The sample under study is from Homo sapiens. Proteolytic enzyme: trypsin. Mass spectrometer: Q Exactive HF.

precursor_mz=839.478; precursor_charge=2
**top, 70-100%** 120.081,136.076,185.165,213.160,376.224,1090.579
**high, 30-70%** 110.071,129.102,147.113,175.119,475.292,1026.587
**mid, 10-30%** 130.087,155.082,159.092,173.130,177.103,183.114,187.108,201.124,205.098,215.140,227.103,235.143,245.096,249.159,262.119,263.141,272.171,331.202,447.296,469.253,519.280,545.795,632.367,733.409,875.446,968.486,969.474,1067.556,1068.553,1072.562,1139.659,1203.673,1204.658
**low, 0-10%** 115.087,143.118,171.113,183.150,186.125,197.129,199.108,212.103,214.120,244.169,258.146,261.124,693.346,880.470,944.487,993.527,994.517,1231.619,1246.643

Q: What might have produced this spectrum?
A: VIYVLPM[Oxidation]LTIKEDK
Confidence: 0.99

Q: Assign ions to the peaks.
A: 147.113 y_1+ | 519.280 y_4+ | 632.367 y_5+ | 733.409 y_6+ | 993.527 y_8+ | 1090.579 y_9+ | 545.795 y_9++ | 1203.673 y_10+ | 213.160 b_2+ | 376.224 b_3+ | 475.292 b_4+ | 129.102 y_1-H2O+ | 130.087 y_1-NH3+ | 1026.587 y_9-CH4SO+ | 1072.562 y_9-H2O+ | 185.165 a_2+ | 447.296 a_4+ | 197.129 int LT-H2O | 215.140 int LT | 235.143 int YV-CO | 245.096 int PM[Oxidation] | 258.146 int KE | 263.141 int YV | 136.076 imm Y

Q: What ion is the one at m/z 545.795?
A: The peak at m/z 545.795 is the ion y_9++, which here means the last 9 residues (PMLTIKEDK), charge 2+.

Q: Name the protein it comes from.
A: Leucine--tRNA ligase, cytoplasmic (LARS1, Q9P2J5), residues 371 to 384.

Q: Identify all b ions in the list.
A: b2, b3 and b4.